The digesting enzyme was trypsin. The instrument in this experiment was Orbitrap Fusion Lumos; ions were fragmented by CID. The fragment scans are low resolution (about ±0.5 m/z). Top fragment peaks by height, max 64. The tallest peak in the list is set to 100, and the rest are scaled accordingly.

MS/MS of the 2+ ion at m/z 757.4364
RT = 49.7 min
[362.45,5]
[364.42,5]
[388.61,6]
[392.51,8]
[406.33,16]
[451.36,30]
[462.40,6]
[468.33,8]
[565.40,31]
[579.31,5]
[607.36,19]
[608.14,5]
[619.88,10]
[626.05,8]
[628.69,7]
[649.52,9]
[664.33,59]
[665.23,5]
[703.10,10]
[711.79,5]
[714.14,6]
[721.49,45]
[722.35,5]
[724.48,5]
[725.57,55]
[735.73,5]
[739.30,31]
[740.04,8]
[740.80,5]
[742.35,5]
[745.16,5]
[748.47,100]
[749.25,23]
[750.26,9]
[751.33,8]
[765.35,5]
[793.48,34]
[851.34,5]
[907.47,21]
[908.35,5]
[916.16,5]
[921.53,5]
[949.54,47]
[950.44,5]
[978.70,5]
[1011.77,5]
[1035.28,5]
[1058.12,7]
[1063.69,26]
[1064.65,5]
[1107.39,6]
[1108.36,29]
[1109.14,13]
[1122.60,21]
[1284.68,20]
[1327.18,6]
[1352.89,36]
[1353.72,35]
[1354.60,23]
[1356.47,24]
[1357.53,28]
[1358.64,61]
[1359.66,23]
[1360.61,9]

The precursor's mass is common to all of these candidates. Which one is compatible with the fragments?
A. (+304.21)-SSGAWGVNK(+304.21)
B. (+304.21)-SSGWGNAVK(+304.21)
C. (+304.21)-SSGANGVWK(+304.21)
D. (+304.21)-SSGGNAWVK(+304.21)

Option A.

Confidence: very strong
Peak identities:
565.40 → y2
664.33 → y3
721.49 → y4
907.47 → y5
978.70 → y6
1122.60 → y8
607.36 → b4
793.48 → b5
949.54 → b7
1063.69 → b8
364.42 → a1
921.53 → a7
451.36 → y1 or a2
748.47 → p-H2O^2
665.23 → y3+i
722.35 → y4+i
908.35 → y5+i
950.44 → b7+i
1064.65 → b8+i